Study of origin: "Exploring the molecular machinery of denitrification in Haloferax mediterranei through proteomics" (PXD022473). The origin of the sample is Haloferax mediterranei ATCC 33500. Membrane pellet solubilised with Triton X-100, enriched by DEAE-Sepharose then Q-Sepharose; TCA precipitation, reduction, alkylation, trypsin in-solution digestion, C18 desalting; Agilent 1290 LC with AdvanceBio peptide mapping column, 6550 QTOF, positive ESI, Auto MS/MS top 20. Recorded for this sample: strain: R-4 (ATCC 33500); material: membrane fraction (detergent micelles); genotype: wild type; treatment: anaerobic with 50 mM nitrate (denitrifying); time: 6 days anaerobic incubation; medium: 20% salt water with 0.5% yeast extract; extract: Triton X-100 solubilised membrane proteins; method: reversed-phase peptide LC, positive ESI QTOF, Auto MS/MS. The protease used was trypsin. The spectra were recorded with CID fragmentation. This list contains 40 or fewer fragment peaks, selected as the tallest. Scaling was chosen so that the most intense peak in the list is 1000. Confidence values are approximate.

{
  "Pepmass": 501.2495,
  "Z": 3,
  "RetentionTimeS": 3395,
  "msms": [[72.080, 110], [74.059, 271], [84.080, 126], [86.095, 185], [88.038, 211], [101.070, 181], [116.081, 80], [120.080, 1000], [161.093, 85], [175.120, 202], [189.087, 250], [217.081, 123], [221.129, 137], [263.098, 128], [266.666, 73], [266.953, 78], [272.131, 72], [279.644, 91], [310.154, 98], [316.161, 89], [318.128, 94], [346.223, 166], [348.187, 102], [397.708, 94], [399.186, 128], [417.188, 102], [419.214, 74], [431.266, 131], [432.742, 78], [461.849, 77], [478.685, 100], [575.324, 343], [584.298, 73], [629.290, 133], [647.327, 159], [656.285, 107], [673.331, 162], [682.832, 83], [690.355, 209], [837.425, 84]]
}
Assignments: y1 +R = 175.12, y2 +K(carb) = 346.22, y4 +TQ = 575.32, y5 +D = 690.36, y6 +F = 837.43, y6^2+ = 419.21, b2 +TS = 189.09, b3 +E = 318.13, y5-17 = 673.33, y9-17^2+ = 584.30, b4-18 = 399.19, a1 = 74.06, a2 = 161.09, int SE = 217.08, V immonium = 72.08, D immonium = 88.04, Q immonium = 101.07, F immonium = 120.08
Interpretation: TSEVFTFDTQK(carb)R
ID confidence: 90%
Modifications: carbamylation on K11
Elemental formula: C65H100N18O23
Monoisotopic mass: 1500.7209 Da
Error: +3.9 ppm
Source protein: PGF-CTERM sorting domain-containing protein (HFX_2459, I3R7D4)
Residues: 289-300
Protein's organism: Haloferax mediterranei
Measured neutral mass: 1500.727 Da